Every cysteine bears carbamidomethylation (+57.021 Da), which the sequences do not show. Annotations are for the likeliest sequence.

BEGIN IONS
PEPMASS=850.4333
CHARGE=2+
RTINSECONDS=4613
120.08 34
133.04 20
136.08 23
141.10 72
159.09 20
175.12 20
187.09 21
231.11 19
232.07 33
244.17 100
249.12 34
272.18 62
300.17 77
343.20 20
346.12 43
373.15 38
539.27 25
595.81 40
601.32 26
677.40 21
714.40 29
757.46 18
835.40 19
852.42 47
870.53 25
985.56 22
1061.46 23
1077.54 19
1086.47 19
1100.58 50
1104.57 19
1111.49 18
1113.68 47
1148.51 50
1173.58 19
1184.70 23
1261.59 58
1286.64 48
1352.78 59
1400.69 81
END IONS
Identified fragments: 244.17 y2 +PK, 601.32 y5 +ELD, 714.40 y6 +L, 985.56 y9 +SAL, 1100.58 y10 +D, 1286.64 y12 +GE, 1400.69 y13 +N, 300.17 b2 +LW, 272.18 a2, 159.09 imm. W
Shortlist:
- LWNGEDSALLELDPK, 99%
Modifications: none; Calculated mass: 1698.8465 Da; Precursor error: +3.3 ppm; Share of listed intensity explained: 36%; Bond coverage: 7 of 14; Termini: one end was not made by the enzyme

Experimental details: The sample is from Homo sapiens. Conditions of this sample: material: tracheal aspirate; clinical group: intubated premature infant with lung injury. Protease for the digest: trypsin. Fragment spectra were generated by HCD and measured on Q Exactive.